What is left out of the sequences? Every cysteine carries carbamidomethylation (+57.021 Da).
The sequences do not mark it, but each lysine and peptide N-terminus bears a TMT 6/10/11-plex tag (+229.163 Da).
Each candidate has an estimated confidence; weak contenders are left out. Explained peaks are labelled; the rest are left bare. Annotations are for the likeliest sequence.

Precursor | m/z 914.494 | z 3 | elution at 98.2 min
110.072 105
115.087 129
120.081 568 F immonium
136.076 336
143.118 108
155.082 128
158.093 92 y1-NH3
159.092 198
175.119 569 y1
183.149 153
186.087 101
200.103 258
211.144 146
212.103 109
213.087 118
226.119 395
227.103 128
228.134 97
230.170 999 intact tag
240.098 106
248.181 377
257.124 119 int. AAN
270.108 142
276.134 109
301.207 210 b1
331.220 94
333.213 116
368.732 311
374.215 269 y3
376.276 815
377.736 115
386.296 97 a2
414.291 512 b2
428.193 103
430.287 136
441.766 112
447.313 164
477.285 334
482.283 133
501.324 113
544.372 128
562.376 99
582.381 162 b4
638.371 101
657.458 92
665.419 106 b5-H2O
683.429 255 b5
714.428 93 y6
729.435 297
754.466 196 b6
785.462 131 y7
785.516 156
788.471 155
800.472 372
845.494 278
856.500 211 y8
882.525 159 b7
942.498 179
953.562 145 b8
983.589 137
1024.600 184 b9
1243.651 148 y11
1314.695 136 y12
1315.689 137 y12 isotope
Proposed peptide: AIPATAQAAFQQANCLAANLIAQR [0.99]
Protein match: DhnA (SEB0018, Q935X8); Location: 301-324; Organism: Synechococcus elongatus; Residues whose order the peaks leave open: P3-A4, F10-Q12, N14-L16, N19-I21, A22-Q23

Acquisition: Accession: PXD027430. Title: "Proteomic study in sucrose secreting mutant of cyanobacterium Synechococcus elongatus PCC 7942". In terms of species, the sample is from Synechococcus elongatus PCC 7942 = FACHB-805. Digest: trypsin. MS instrument: Q Exactive HF.